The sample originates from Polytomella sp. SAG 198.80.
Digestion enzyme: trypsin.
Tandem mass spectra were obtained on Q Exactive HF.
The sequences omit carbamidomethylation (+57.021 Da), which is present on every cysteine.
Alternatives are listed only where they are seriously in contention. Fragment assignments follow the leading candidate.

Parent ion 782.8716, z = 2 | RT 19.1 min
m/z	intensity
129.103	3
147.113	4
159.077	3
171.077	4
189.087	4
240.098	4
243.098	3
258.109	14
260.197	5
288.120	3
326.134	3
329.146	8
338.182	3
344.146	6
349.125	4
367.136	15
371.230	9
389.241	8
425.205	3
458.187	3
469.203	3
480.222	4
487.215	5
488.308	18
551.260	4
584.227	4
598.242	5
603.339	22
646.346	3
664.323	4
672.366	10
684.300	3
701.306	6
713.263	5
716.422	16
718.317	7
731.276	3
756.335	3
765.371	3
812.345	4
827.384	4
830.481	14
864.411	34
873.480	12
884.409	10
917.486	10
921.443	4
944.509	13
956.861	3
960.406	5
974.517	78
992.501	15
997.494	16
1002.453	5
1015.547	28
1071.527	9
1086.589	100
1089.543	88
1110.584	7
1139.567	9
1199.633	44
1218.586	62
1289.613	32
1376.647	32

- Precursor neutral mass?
  A neutral mass of 1563.729 Da follows from (m/z − 1.00728) × 2.

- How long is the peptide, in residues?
  A total of 15 residues.

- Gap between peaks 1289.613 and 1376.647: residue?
  A gap of 87.034 fits serine (S), residue mass 87.032.

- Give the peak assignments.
    147.113 y1 +K
  260.197 y2 +L
  389.241 y3 +E
  488.308 y4 +V
  603.339 y5 +D
  716.422 y6 +L
  917.486 y8 +SN
  974.517 y9 +G
  1089.543 y10 +D
  1218.586 y11 +E
  1289.613 y12 +A
  1376.647 y13 +S
  189.087 b2 +ST
  129.103 y1-H2O
  371.230 y3-H2O
  1071.527 y10-H2O
  171.077 b2-H2O
  258.109 b3-H2O
  329.146 b4-H2O
  458.187 b5-H2O
  159.077 int SA
  288.120 int SAE
  326.134 int DVE-H2O
  344.146 int DVE

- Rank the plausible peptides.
  STSAEDGSNLDVELK
ID confidence: secure
Could also be: none

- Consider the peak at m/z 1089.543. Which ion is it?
  m/z 1089.543 represents y10, namely the last 10 residues (DGSNLDVELK), charge 1+.

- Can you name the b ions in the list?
  b2.

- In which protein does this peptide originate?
  tRNA synthetases class I catalytic domain-containing protein (PPAR00522_LOCUS7751, A0A7S0UX92, Polytomella parva), residues 540 to 554; it is shared, with other genes numbering 1.

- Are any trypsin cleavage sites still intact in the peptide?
  There are none.